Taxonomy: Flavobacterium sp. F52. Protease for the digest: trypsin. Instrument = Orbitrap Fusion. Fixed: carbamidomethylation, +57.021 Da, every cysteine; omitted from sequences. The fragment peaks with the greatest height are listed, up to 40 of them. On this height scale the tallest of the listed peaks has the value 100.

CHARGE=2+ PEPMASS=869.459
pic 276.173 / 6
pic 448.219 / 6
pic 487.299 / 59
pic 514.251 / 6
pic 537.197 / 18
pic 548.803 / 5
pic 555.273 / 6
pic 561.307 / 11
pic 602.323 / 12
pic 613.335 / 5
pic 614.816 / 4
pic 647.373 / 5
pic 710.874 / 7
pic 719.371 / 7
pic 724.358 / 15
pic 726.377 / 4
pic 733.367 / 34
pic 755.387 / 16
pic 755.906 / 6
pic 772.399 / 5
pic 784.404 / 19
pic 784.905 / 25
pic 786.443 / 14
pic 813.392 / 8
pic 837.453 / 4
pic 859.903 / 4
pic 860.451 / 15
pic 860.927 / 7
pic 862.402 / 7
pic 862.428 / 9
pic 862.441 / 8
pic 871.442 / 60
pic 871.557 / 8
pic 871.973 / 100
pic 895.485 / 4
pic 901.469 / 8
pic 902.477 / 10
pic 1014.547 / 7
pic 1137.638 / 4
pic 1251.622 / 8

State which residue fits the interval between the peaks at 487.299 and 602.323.
Observed 115.024, residue mass 115.027, matched to aspartate (D).

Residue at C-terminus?
R (arginine).

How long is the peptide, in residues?
Residue count: 15.

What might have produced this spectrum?
- GIFKDYIDALDPSKR, probability 0.99

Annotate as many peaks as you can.
487.30 (y(4)) | 602.32 (y(5)) | 786.44 (y(7)) | 901.47 (y(8)) | 1014.55 (y(9)) | 710.87 (y(12)^2) | 784.40 (y(13)^2) | 561.31 (b(5)) | 724.36 (b(6)) | 837.45 (b(7)) | 1251.62 (b(11)) | 860.45 (precursor-H2O^2) | 784.91 (y(13)^2 iso1)

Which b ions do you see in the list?
b5, b6, b7 and b11.